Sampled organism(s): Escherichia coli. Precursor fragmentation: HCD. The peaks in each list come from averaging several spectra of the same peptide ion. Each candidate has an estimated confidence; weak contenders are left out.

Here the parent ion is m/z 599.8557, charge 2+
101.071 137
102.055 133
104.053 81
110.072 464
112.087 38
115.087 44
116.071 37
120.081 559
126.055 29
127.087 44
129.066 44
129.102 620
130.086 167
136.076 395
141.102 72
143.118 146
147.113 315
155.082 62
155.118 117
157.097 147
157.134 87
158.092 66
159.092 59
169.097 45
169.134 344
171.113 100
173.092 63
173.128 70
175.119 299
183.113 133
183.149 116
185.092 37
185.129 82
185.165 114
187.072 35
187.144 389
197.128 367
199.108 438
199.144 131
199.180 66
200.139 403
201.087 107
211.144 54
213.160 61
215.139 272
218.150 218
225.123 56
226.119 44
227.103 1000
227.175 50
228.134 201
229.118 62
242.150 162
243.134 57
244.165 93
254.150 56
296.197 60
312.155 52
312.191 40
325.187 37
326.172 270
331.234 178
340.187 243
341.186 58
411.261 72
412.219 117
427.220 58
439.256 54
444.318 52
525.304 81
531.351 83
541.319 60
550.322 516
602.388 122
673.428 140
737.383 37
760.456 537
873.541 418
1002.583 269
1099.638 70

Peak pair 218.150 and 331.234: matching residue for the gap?
Gap 113.084: leucine or isoleucine (L/I), residue mass 113.084.

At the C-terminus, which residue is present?
Lysine, i.e. K.

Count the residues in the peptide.
It has 12 residues.

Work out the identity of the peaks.
imm(E) 102.055, y_1-18 129.102, y_1-17 130.086, y_1 147.113, a_2 169.134, b_2 197.128, y_2-18 200.139, y_2 218.150, b_3 326.172, y_3 331.234, internal-PEI 340.187, internal-PEI M+1 341.186, a_4 411.261, internal-PEIS 427.220, b_4 439.256, y_4 444.318, y_5 531.351, y_11-18^2 541.319, y_11^2 550.322, y_6 602.388, y_7 673.428, b_8-18 737.383, y_8 760.456, y_9 873.541, y_10 1002.583, y_11 1099.638

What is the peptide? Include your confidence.
VPEISAASILAK (very high, 99%)

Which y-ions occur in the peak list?
y1, y2, y3, y4, y5, y6, y7, y8, y9, y10 and y11.

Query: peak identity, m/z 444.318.
Identity of m/z 444.318: y_4 - the last 4 residues (ILAK), charge 1+.

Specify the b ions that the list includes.
b2, b3 and b4.

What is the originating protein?
Ribonuclease HII (rnhB, P10442), residues 129 to 140.